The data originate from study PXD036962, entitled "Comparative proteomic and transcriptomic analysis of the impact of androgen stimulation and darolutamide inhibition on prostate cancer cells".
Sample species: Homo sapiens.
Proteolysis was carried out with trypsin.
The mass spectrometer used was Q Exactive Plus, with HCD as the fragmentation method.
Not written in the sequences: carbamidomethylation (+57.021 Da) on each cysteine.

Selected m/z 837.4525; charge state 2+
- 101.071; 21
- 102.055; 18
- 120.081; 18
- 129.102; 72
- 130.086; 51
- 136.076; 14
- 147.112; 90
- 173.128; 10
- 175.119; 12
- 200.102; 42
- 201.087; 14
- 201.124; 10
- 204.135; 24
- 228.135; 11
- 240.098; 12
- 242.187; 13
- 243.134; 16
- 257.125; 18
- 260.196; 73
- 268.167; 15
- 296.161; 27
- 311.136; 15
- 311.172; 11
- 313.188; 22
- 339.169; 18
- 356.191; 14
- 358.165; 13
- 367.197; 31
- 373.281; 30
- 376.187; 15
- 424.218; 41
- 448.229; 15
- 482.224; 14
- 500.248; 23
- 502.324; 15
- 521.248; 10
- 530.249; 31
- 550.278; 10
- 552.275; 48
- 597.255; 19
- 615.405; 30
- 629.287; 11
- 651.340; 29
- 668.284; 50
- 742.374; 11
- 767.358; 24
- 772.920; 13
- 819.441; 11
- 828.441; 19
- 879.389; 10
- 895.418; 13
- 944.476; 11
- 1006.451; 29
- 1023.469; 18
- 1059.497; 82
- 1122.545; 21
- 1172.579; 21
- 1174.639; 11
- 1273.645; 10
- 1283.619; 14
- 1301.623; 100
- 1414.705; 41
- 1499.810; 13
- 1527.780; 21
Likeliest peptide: ERVDELTTDLEILK
Confidence: firm, 99%
PTMs: none; Chemical formula: C72H124N18O27; Calculated mass: 1672.8883 Da; Precursor error: +1.3 ppm; Backbone bonds with an ion: 10 of 13; Protein match: Dynactin subunit 1 (DCTN1, Q14203); Location: 330-343; Taxon: Homo sapiens; Neutral mass: 1672.890 Da; Order not shown by the fragments: R2-D4
Marked peaks: b11+ 1301.623, y1+ 147.112, b9+ 1059.497, y2+ 260.196, y1-H2O+ 129.102, y1-NH3+ 130.086, b12+ 1414.705, b9++ 530.249, y3+ 373.281, y5+ 615.405, b4+ 500.248, b10+ 1172.579, b13+ 1527.780, prec-H2O++ 828.441, a1+ 102.055, internal EL 243.134, y4+ 502.324, b11-H2O+ 1283.619, y2-H2O+ 242.187, y13++ 772.920, b6+ 742.374, b8+ 944.476, b5+ 629.287, y10+ 1174.639, b9-H2O++ 521.248